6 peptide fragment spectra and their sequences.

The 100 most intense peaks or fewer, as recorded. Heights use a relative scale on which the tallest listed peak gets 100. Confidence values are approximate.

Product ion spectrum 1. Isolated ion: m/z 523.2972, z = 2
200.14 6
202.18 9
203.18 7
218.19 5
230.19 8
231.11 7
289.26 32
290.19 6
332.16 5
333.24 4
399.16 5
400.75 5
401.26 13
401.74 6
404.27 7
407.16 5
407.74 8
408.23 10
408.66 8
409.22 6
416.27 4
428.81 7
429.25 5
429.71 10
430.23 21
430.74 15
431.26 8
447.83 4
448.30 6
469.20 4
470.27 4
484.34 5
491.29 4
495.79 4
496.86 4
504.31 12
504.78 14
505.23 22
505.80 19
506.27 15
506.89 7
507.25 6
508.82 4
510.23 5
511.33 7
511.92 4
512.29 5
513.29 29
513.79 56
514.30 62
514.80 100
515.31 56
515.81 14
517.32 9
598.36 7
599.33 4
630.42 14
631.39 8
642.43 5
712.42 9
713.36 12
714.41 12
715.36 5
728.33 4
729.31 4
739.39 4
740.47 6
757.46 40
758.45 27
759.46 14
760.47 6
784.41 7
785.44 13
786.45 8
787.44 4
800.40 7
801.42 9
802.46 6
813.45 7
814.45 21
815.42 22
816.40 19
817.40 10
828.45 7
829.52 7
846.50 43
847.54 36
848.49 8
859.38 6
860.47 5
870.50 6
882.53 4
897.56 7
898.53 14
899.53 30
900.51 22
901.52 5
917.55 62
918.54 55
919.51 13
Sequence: KASEIIDAAK [0.99]
Modifications: none
Assigned peaks: 218.19 (y(2)), 289.26 (y(3)), 399.16 (b(4)-NH3), 404.27 (y(4)), 416.27 (b(4)), 511.33 (b(5)-H2O), 514.30 (p-H2O²⁺), 517.32 (y(5)), 630.42 (y(6)), 642.43 (b(6)), 739.39 (b(7)-H2O), 740.47 (b(7)-NH3), 757.46 (b(7)), 759.46 (y(7)), 760.47 (y(7) 13C), 829.52 (y(8)-NH3), 846.50 (y(8)), 882.53 (b(9)-NH3), 899.53 (b(9)), 917.55 (y(9))

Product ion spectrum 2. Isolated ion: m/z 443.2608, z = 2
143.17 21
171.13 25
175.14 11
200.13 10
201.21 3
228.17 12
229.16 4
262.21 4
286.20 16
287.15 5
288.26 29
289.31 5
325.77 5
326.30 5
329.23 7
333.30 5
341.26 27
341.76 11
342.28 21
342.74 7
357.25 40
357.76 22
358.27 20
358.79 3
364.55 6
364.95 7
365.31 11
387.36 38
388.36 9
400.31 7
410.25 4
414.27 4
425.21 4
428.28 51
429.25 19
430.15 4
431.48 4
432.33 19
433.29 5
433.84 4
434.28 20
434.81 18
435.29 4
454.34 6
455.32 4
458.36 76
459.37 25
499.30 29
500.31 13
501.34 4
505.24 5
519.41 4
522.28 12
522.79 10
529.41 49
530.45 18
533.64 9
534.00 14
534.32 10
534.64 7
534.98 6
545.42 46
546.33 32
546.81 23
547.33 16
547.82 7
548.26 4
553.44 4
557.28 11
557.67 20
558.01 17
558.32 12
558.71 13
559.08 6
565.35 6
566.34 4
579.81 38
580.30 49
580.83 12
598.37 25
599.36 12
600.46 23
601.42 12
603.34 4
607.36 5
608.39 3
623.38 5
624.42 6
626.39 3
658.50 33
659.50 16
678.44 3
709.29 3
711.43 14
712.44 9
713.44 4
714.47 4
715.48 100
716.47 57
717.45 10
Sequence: GIDAAAVLR [0.99]
Modifications: none
Assigned peaks: 143.17 (a(2)), 171.13 (b(2)), 175.14 (y(1)), 286.20 (b(3)), 288.26 (y(2)), 357.25 (b(4)), 387.36 (y(3)), 388.36 (y(3) 13C), 400.31 (a(5)), 410.25 (b(5)-H2O), 428.28 (b(5)), 429.25 (b(5) 13C), 434.28 (p-H2O²⁺), 458.36 (y(4)), 459.37 (y(4) 13C), 499.30 (b(6)), 500.31 (b(6) 13C), 529.41 (y(5)), 530.45 (y(5) 13C), 598.37 (b(7)), 599.36 (b(7) 13C), 600.46 (y(6)), 601.42 (y(6) 13C), 711.43 (b(8)), 712.44 (b(8) 13C), 715.48 (y(7)), 716.47 (y(7) 13C)

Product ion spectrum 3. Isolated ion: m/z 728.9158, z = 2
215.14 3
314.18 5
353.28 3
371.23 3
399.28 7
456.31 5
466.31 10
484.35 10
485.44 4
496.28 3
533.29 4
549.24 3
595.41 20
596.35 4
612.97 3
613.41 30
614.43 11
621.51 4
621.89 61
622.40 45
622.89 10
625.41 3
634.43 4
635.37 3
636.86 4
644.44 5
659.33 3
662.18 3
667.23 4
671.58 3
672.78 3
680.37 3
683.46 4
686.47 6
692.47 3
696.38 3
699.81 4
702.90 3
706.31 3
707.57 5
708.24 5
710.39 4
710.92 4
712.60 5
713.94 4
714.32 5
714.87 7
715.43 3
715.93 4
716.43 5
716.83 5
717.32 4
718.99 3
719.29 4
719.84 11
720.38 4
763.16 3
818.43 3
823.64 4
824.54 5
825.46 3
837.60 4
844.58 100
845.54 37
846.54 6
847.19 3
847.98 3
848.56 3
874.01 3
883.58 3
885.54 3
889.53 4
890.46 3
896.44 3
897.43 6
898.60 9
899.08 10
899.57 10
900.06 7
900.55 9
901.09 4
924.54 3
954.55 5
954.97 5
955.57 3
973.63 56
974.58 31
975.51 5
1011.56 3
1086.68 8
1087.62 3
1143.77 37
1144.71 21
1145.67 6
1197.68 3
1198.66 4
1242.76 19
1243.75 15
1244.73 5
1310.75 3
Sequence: TIVGLEPLTSGELK [0.99]
Modifications: none
Assigned peaks: 215.14 (b(2)), 314.18 (b(3)), 353.28 (b(4)-H2O), 456.31 (a(5)), 466.31 (b(5)-H2O), 484.35 (b(5)), 485.44 (b(5) 13C), 533.29 (y(5)), 595.41 (b(6)-H2O), 596.35 (b(6)-H2O 13C), 613.41 (b(6)), 614.43 (b(6) 13C), 621.89 (y(12)²⁺), 634.43 (y(6)), 692.47 (b(7)-H2O), 710.39 (b(7)), 719.84 (p-H2O²⁺), 823.64 (b(8)), 844.58 (y(8)), 845.54 (y(8) 13C), 924.54 (b(9)), 973.63 (y(9)), 974.58 (y(9) 13C), 1011.56 (b(10)), 1086.68 (y(10)), 1087.62 (y(10) 13C), 1143.77 (y(11)), 1144.71 (y(11) 13C), 1197.68 (b(12)), 1242.76 (y(12)), 1243.75 (y(12) 13C), 1310.75 (b(13))

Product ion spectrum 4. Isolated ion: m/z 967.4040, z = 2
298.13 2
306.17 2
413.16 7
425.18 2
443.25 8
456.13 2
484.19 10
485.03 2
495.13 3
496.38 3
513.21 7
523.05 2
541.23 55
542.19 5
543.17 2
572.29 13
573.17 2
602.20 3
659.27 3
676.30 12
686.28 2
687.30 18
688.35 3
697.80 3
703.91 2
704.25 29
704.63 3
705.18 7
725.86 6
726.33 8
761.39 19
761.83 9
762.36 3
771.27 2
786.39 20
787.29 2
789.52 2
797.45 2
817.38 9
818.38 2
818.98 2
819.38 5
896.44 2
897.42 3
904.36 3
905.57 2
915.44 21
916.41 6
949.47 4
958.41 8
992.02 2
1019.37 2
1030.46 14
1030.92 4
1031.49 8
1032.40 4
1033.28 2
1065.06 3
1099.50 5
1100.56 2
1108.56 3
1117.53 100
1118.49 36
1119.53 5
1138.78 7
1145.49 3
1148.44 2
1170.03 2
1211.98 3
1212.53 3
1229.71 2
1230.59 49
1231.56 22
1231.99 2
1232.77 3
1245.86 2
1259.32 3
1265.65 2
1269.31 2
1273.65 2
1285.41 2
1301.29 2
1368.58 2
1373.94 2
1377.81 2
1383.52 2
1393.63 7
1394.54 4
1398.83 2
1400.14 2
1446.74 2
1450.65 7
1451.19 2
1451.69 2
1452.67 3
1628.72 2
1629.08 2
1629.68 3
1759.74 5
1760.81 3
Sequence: [-17.0265]-QWDAGYISDEVDEHMR [0.99]
Modifications: cyclisation to pyroglutamate on the N-terminus
Assigned peaks: 298.13 (b(2)), 306.17 (y(2)), 413.16 (b(3)), 443.25 (y(3)), 484.19 (b(4)), 485.03 (b(4) 13C), 513.21 (a(5)), 541.23 (b(5)), 542.19 (b(5) 13C), 572.29 (y(4)), 573.17 (y(4) 13C), 676.30 (a(6)), 686.28 (b(6)-H2O), 687.30 (y(5) or b(6)-NH3), 704.25 (b(6)), 725.86 (y(12)²⁺), 761.39 (y(13)²⁺), 786.39 (y(6)), 787.29 (y(6) 13C), 817.38 (b(7)), 818.38 (b(7) 13C), 897.42 (y(7)-H2O), 904.36 (b(8)), 915.44 (y(7)), 916.41 (y(7) 13C), 958.41 (p-H2O²⁺), 1030.46 (y(8)), 1099.50 (y(9)-H2O), 1117.53 (y(9)), 1118.49 (y(9) 13C), 1148.44 (b(10)), 1212.53 (y(10)-H2O), 1230.59 (y(10)), 1231.56 (y(10) 13C), 1393.63 (y(11)), 1394.54 (y(11) 13C), 1450.65 (y(12)), 1628.72 (b(14)), 1759.74 (b(15)), 1760.81 (b(15) 13C)

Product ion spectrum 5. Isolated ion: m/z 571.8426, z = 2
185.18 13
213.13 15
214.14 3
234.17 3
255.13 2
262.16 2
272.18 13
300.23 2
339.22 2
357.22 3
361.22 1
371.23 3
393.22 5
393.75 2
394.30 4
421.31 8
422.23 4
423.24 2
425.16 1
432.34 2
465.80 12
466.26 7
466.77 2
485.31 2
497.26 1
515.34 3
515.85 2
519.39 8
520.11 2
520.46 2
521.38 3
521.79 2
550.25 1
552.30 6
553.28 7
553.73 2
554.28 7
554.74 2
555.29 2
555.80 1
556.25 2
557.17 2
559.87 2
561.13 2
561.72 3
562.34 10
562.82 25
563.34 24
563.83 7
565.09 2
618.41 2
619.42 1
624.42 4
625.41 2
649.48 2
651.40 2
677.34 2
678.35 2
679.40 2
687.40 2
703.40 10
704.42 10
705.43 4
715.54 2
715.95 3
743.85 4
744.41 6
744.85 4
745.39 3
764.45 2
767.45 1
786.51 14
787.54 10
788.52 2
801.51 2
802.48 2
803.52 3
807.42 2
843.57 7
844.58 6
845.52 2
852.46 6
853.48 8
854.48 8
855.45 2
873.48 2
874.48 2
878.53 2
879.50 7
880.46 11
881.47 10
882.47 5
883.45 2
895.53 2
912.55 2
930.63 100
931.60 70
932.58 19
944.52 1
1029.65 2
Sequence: IVSGPAVSALTK [0.99]
Modifications: none
Assigned peaks: 185.18 (a(2)), 213.13 (b(2)), 272.18 (a(3)), 300.23 (b(3)), 339.22 (b(4)-H2O), 357.22 (b(4)), 432.34 (y(4)), 465.80 (y(10)²⁺), 519.39 (y(5)), 562.82 (p-H2O²⁺), 624.42 (b(7)), 625.41 (b(7) 13C), 786.51 (y(8)), 843.57 (y(9)), 930.63 (y(10)), 931.60 (y(10) 13C), 1029.65 (y(11))

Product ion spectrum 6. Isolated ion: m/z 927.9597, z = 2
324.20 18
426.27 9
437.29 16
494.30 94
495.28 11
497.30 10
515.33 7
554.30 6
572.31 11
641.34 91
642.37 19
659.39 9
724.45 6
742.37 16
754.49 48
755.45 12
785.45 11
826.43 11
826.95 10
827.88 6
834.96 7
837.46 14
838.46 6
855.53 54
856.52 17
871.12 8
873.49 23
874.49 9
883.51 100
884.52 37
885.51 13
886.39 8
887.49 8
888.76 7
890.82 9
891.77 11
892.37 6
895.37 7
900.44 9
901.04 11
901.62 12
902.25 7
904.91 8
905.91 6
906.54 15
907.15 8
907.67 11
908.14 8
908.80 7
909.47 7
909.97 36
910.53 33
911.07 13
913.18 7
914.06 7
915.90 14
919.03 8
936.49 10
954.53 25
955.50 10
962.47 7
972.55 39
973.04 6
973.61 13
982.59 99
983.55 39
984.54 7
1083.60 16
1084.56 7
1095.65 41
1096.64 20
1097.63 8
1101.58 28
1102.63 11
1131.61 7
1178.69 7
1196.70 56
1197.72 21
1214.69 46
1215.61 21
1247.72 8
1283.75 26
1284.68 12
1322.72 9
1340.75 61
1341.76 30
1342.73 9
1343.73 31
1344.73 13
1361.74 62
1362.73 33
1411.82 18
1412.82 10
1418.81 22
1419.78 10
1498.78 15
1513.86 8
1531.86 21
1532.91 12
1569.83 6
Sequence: DAVASAGSTLVELFGLC[+45.9877]R [0.90]
Assigned peaks: 324.20 (y(2)), 426.27 (b(5)-H2O), 437.29 (y(3)), 494.30 (y(4)), 495.28 (y(4) 13C), 497.30 (b(6)-H2O), 515.33 (b(6)), 554.30 (b(7)-H2O), 572.31 (b(7)), 641.34 (y(5)), 642.37 (y(5) 13C), 659.39 (b(8)), 742.37 (b(9)-H2O), 754.49 (y(6)), 755.45 (y(6) 13C), 785.45 (y(15)²⁺), 834.96 (y(16)²⁺), 855.53 (b(10)-H2O), 856.52 (b(10)-H2O 13C), 873.49 (b(10)), 874.49 (b(10) 13C), 883.51 (y(7)), 884.52 (y(7) 13C), 919.03 (p-H2O²⁺), 954.53 (b(11)-H2O), 955.50 (b(11)-H2O 13C), 972.55 (b(11)), 982.59 (y(8)), 983.55 (y(8) 13C), 1083.60 (b(12)-H2O), 1084.56 (b(12)-H2O 13C), 1095.65 (y(9)), 1096.64 (y(9) 13C), 1101.58 (b(12)), 1102.63 (b(12) 13C), 1178.69 (y(10)-H2O), 1196.70 (y(10)), 1197.72 (y(10) 13C), 1214.69 (b(13)), 1215.61 (b(13) 13C), 1283.75 (y(11)), 1284.68 (y(11) 13C), 1322.72 (y(12)-H2O), 1340.75 (y(12)), 1341.76 (y(12) 13C), 1343.73 (b(14)-H2O), 1344.73 (b(14)-H2O 13C), 1361.74 (b(14)), 1362.73 (b(14) 13C), 1411.82 (y(13)), 1412.82 (y(13) 13C), 1418.81 (b(15)), 1419.78 (b(15) 13C), 1498.78 (y(14)), 1513.86 (b(16)-H2O), 1531.86 (b(16)), 1532.91 (b(16) 13C), 1569.83 (y(15))

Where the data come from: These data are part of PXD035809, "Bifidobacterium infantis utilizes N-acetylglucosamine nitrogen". The study's record names Bifidobacterium longum subsp. infantis and Bifidobacterium longum subsp. infantis ATCC 15697 = JCM 1222 = DSM 20088. Enzymatic digestion was performed using trypsin. Instrument used: Orbitrap Fusion. Low-resolution MS/MS; allow 0.5 m/z on fragment masses.